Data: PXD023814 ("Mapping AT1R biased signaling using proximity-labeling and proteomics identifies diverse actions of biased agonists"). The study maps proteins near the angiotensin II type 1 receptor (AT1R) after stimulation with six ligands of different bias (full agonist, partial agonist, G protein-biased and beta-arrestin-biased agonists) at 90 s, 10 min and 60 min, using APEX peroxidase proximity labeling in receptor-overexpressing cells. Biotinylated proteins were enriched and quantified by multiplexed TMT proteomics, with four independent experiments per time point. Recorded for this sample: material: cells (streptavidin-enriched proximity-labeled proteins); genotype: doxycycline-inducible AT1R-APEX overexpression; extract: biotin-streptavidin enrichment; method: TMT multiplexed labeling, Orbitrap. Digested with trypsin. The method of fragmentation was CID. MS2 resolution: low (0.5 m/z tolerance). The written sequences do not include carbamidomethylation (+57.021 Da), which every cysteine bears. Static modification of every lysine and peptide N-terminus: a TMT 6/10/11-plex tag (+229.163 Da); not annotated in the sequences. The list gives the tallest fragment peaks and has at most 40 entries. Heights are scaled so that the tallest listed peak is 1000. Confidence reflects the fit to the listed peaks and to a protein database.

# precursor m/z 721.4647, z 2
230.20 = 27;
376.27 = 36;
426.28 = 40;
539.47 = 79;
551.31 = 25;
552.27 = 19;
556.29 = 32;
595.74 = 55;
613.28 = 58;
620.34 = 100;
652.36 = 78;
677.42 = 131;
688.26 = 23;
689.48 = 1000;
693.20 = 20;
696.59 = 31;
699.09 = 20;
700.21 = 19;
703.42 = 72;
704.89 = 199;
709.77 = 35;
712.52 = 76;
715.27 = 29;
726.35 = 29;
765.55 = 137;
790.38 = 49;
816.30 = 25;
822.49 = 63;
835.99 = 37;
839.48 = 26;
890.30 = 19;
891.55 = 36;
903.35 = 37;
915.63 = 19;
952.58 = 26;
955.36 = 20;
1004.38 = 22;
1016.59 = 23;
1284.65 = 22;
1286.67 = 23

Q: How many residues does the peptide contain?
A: The peptide has 9 residues.

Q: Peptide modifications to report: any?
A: Yes, the peptide bears oxidation on M8.

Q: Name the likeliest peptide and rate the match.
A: PVIILGPM[Oxidation]K [95%]

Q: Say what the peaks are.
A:
m/z 376.27: y1
m/z 426.28: b2
m/z 539.47: b3
m/z 620.34: y3
m/z 652.36: b4
m/z 677.42: y4
m/z 712.52: precursor-H2O(2+)
m/z 765.55: b5
m/z 790.38: y5
m/z 822.49: b6
m/z 891.55: a7
m/z 903.35: y6
m/z 1016.59: y7

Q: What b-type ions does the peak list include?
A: b2, b3, b4, b5 and b6.

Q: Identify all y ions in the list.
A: y1, y3, y4, y5, y6 and y7.

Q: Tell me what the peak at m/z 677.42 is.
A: The peak at m/z 677.42 is y4: the last 4 residues (GPMK), charge 1+.